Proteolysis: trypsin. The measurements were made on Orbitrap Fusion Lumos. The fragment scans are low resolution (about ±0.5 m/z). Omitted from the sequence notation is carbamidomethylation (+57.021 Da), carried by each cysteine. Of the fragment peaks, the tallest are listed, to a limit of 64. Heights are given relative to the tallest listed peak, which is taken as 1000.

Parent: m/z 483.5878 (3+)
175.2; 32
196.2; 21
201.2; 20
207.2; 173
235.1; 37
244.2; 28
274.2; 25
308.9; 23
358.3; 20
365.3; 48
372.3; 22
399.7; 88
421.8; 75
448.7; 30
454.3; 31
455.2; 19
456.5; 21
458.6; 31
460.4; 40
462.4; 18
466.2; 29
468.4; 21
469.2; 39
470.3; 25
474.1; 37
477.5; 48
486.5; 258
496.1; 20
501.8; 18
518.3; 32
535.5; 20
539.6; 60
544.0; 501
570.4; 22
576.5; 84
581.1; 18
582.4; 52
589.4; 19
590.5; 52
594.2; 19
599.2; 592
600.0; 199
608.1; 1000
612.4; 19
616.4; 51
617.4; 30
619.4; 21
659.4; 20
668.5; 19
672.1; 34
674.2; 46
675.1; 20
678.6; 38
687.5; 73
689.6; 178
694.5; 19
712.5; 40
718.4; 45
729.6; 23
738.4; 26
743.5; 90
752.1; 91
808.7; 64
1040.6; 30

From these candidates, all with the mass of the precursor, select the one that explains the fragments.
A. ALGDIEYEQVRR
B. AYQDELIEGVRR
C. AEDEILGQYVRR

B
In terms of matched b and y ions, the counts are 5 for A, 12 for B and 3 for C.

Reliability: 0.99
Assignments: 175.2 is y1 | 616.4 is y5 | 729.6 is y6 | 365.3 is y6++ | 421.8 is y7++ | 486.5 is y8++ | 544.0 is y9++ | 608.1 is y10++ | 689.6 is y11++ | 235.1 is b2 | 399.7 is y10-H2O+++ | 207.2 is a2